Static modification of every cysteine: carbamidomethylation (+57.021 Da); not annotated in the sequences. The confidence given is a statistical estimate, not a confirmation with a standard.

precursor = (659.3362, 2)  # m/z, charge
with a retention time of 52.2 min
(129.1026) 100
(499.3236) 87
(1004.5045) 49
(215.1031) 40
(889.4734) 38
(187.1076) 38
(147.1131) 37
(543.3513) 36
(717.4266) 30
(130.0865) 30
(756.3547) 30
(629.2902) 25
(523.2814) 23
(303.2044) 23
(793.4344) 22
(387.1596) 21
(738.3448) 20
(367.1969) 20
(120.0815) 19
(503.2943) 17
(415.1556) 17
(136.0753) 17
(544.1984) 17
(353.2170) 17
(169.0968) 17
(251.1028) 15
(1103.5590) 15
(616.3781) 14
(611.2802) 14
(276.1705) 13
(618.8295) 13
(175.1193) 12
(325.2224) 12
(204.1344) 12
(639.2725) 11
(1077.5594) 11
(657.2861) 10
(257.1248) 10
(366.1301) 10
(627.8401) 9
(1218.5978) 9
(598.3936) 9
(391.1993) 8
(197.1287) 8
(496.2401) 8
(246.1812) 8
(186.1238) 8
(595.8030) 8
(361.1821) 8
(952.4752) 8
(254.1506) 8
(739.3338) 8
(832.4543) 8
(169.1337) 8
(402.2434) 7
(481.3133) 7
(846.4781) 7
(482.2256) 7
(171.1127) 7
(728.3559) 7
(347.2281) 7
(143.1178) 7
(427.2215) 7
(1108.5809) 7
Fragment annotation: 175.12 [y1 +R], 402.24 [y3 +VQ], 503.29 [y4 +T], 616.38 [y5 +L], 717.43 [y6 +T], 832.45 [y7 +D], 889.47 [y8 +G], 1004.50 [y9 +D], 1218.60 [y11 +DV], 215.10 [b2 +VD], 187.11 [a2]
Best hit: VDVDGDTLTVQR, secure
Modified residues: none | Mass error: +0.5 ppm | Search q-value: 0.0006 | Neutral mass: 1316.658 Da

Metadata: Protein digestion was performed with trypsin. Acquisition details: instrument Q Exactive, fragmentation HCD.